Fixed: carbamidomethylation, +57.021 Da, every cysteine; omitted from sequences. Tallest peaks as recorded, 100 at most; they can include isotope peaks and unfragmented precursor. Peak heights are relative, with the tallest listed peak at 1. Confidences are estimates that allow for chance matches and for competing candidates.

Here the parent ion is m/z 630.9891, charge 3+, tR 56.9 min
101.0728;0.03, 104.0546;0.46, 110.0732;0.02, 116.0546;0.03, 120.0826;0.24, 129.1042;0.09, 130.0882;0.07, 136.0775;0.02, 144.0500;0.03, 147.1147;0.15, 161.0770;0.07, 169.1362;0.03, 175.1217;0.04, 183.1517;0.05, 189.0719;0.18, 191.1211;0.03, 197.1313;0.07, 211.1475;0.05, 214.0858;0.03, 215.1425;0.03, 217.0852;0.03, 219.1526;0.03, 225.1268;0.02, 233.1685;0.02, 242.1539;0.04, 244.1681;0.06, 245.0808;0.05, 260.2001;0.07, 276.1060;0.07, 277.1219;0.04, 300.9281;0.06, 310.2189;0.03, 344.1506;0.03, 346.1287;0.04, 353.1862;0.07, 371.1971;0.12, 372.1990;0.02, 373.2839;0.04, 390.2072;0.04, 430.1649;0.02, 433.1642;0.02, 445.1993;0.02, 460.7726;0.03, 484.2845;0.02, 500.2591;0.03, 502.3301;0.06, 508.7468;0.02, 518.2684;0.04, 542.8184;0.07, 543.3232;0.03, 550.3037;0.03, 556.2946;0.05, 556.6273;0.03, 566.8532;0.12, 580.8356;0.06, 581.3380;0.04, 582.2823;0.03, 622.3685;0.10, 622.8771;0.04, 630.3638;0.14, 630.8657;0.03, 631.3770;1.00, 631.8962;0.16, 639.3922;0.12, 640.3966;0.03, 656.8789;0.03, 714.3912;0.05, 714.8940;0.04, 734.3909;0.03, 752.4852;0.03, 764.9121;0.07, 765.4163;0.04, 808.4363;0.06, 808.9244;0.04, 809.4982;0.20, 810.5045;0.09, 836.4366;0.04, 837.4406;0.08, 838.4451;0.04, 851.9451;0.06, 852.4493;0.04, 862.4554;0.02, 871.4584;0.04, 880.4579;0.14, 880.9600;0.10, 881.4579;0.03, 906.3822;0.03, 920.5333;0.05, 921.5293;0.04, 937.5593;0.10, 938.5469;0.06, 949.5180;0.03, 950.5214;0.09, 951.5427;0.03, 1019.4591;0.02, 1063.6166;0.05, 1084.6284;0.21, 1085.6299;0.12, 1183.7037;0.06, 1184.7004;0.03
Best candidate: MGSSTDQ[Deamidated]VFQGIHELIK (high, 99%)
Modified residues: deamidation on Q7; Calculated monoisotopic mass: 1889.9193 Da; Error: +13.8 ppm; Bonds covered: 16 of 16; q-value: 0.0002; Source protein: DnaD domain-containing protein (RAK27_17670, A0AAW9JXY4); Precursor neutral mass: 1889.945 Da; Stretches of unproven order: none
Ion assignments: y1 at 147.1147, y2 at 260.2001, y3 at 373.2839, y4 at 502.3301, y5 at 639.3922, y6 at 752.4852, y7 at 809.4982, y8 at 937.5593, y9 at 1084.6284, y9++ at 542.8184, y10 at 1183.7037, y11++ at 656.8789, y12++ at 714.3912, y13++ at 764.9121, y14++ at 808.4363, y15++ at 851.9451, y16++ at 880.4579, b2 at 189.0719, b3 at 276.1060, y1-H2O at 129.1042, y1-NH3 at 130.0882, y5-NH3 at 622.3685, y8-NH3 at 920.5333, y8-NH3++ at 460.7726, y16-H2O++ at 871.4584, a2 at 161.0770, int TD at 217.0852, int DQ[Deamidated] at 245.0808, int DQ[Deamidated]V at 344.1506, int TDQ[Deamidated] at 346.1287, int STDQ[Deamidated] at 433.1642, int TDQ[Deamidated]V at 445.1993, imm Q at 101.0728, imm M at 104.0546, imm H at 110.0732, imm F at 120.0826, y9++ isotope at 543.3232, y5 isotope at 640.3966, y12++ isotope at 714.8940, y13++ isotope at 765.4163, y7 isotope at 810.5045, y15++ isotope at 852.4493, y16++ isotope at 880.9600, y16++ 2nd isotope at 881.4579, y8-NH3 isotope at 921.5293, y9 isotope at 1085.6299, y10 isotope at 1184.7004

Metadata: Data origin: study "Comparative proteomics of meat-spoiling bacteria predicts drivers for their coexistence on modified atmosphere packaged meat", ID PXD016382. Sample conditions: material: bacterial cells; medium: meat simulation medium; time: exponential growth phase. Peptides were produced with trypsin as the protease. Instrument: Q Exactive HF-X (fragmentation by HCD).